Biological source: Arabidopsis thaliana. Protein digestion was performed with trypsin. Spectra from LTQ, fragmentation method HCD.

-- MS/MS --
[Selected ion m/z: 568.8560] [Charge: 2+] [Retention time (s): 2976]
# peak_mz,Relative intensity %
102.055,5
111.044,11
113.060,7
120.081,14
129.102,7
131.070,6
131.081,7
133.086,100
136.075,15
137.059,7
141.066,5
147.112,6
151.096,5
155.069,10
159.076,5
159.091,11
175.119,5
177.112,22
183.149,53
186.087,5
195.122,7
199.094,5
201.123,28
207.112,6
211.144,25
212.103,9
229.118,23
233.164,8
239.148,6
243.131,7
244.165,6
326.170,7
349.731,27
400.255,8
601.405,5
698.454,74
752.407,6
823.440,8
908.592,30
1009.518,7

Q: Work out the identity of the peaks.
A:
mz,ion
102.055,immonium E
175.119,y1
201.123,a2
229.118,b2
326.170,b3
349.731,y6 2+
601.405,y5
698.454,y6
908.592,y8

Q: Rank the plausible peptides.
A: VEPIPSILLR - 99%

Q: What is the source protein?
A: Alkane hydroxylase MAH1 (CYP96A15, Q9FVS9), residues 475 to 484 (shared; other genes: 3).

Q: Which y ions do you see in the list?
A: y1, y5, y6 and y8.

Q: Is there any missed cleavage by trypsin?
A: Count: 0.